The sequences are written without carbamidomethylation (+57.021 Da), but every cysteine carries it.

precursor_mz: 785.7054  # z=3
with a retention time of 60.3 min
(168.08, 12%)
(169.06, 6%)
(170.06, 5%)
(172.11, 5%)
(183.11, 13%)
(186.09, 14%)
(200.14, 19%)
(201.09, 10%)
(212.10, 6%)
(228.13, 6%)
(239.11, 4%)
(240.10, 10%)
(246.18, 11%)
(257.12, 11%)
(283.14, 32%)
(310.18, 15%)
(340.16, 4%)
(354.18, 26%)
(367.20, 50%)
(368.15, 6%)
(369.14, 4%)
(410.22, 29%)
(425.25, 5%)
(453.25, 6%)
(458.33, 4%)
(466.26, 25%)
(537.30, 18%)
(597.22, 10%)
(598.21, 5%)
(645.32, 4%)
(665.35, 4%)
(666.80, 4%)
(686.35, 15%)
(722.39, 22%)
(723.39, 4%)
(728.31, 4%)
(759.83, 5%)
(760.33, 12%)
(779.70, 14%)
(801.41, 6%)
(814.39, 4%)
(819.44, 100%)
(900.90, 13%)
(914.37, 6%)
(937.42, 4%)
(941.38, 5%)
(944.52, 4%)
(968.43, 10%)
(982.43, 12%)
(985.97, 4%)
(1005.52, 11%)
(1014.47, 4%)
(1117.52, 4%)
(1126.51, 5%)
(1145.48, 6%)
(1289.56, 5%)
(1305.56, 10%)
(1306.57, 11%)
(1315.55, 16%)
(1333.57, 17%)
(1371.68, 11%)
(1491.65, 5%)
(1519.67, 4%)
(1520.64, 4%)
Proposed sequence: QGAENDIDRYSTWPGQAVGYK
Estimated confidence: 0.99
Mods: none
Formula: C103H151N29O35
Monoisotopic mass: 2354.0927 Da
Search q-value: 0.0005
Protein match: Uncharacterized protein (DPMN_012306, A0A9D4N6S4)
Position in protein: 108-128
Organism: Dreissena polymorpha
Order not fixed by the main ion series: Q1-G2, E4-I7, D8-T12, Y20-K21
Annotation: y2 = 310.18 | y3 = 367.20 | y4 = 466.26 | y5 = 537.30 | y6 = 665.35 | y7 = 722.39 | y8 = 819.44 | y8++ = 410.22 | y9 = 1005.52 | y14++ = 814.39 | b2 = 186.09 | b3 = 257.12 | b7 = 728.31 | b2-H2O = 168.08 | b2-NH3 = 169.06 | b3-H2O = 239.11 | b3-NH3 = 240.10 | b4-H2O = 368.15 | b4-NH3 = 369.14 | b6-H2O = 597.22 | b6-NH3 = 598.21 | b9-NH3 = 982.43 | b10-NH3 = 1145.48 | b12-NH3 = 1333.57 | b12-H2O++ = 666.80 | b13-NH3 = 1519.67 | b13-H2O++ = 759.83 | b13-NH3++ = 760.33 | b16-H2O++ = 900.90 | b18-H2O++ = 985.97 | b19-H2O++ = 1014.47 | precursor-H2O+++ = 779.70 | int. AE = 201.09 | int. AVG = 228.13 | int. PGQ = 283.14 | int. PGQA = 354.18 | int. PGQAV = 453.25

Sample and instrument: Sample origin: Dreissena polymorpha. Digestion was done with trypsin. Spectra from Q Exactive HF.